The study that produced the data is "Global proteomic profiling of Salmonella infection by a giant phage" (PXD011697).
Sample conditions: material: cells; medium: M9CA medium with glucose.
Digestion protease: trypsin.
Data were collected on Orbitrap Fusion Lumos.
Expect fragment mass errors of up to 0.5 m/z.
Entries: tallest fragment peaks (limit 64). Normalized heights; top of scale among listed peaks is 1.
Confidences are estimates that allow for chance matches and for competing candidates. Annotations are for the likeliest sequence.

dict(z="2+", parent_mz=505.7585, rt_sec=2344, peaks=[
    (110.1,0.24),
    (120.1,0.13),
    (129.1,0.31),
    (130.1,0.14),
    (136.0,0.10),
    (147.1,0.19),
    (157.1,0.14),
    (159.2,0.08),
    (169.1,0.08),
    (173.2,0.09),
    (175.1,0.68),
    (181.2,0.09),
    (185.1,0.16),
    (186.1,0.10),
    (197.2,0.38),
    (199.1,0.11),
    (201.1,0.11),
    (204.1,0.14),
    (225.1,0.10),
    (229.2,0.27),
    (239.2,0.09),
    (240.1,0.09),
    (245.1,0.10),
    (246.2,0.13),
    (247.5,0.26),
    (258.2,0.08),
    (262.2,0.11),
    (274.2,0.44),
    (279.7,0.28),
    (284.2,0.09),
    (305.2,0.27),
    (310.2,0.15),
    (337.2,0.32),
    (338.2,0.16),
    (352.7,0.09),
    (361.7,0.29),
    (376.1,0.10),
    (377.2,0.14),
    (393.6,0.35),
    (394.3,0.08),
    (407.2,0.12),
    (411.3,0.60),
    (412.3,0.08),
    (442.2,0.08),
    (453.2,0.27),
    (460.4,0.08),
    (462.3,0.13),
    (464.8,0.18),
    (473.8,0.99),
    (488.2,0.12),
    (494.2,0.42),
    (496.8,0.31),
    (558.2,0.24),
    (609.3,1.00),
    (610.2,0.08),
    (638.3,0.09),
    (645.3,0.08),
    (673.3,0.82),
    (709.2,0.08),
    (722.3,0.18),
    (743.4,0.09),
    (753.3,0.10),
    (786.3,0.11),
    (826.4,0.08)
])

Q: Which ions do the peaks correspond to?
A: y1 = 175.1, y2 = 274.2, y3 = 411.3, y4 = 558.2, y4^2+ = 279.7, y5 = 673.3, y5^2+ = 337.2, y6 = 786.3, y6^2+ = 393.6, b2 = 225.1, b3 = 338.2, b4 = 453.2, y1-H2O = 157.1, y7-NH3^2+ = 442.2, a2 = 197.2, a3 = 310.2, precursor-H2O^2+ = 496.8, immonium H = 110.1, y3 M+1 = 412.3

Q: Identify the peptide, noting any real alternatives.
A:
#1 [Gln->pyro-Glu]-QLIDM[Oxidation]HVR [99%]

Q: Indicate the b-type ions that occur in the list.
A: b2, b3 and b4.

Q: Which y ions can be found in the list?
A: y1, y2, y3, y4, y5 and y6.

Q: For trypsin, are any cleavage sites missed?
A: No missed cleavages.

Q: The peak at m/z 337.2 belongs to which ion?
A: The peak at m/z 337.2 comes from y5^2+, that is, the last 5 residues (DMHVR), charge 2+.